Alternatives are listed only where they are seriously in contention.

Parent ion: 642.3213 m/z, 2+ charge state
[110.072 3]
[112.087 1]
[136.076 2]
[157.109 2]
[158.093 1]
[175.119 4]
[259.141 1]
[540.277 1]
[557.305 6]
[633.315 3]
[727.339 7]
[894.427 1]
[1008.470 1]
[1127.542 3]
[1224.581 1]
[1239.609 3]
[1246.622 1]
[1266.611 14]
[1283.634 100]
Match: RTLADSSYNTR
Estimated confidence: 99%
Mods: none | Elemental formula: C52H86N18O20 | Calculated mass: 1282.6266 Da | Mass error: +1.1 ppm | Matched intensity: 86% | Bonds covered: 5 of 10 | Precursor neutral mass: 1282.628 Da | Residues whose order the peaks leave open: T2-D5, S6-Y8
Peaks accounted for: 175.119: y1+ +R, 727.339: y6+, 1127.542: y10+, 557.305: b5+, 894.427: b8+ +SSY, 1008.470: b9+ +N, 157.109: y1-H2O+, 158.093: y1-NH3+, 259.141: y2-NH3+, 540.277: b5-NH3+, 633.315: precursor-H2O++, 1283.634: precursor+, 112.087: immonium R-NH3, 136.076: immonium Y

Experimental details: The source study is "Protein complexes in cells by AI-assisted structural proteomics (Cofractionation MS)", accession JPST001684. Organism of origin: Bacillus subtilis subsp. subtilis str. 168. Recorded for this sample: strain: 168. Proteins were cut into peptides with trypsin. Acquisition was done on Q Exactive.